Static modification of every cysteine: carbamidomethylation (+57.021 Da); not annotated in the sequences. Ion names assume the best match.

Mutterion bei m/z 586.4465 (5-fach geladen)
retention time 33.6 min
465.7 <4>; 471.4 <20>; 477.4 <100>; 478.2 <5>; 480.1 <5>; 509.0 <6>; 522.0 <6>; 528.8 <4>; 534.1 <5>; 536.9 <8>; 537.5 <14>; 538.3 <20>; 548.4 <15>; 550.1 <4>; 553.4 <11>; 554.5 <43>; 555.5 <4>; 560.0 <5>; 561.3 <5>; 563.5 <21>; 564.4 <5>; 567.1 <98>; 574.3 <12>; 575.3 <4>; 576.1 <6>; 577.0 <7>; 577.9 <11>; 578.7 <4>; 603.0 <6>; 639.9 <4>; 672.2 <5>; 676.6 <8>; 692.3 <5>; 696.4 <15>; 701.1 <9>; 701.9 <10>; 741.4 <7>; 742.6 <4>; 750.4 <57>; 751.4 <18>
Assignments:
m/z 477.4: y13^3
m/z 567.1: precursor-98^5
m/z 750.4: b13^2
Best match: KGS(ph)LDSDNDDEKDPQHSSNATHHADK
Probability correct: 40%
Next best: KGSLDS(ph)DNDDEKDPQHSSNATHHADK (35%); KGSLDSDNDDEKDPQHS(ph)SNATHHADK (5%); KGSLDSDNDDEKDPQHSS(ph)NATHHADK (5%); other (15%)
The site of the modification is ambiguous.
Precursor neutral mass: 2927.196 Da

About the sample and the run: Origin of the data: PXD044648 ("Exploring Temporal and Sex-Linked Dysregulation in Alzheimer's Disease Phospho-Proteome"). This one is from Mus musculus. The proteins were cleaved with trypsin. Measured on LTQ Orbitrap Elite (CID). Expect fragment mass errors of up to 0.5 m/z.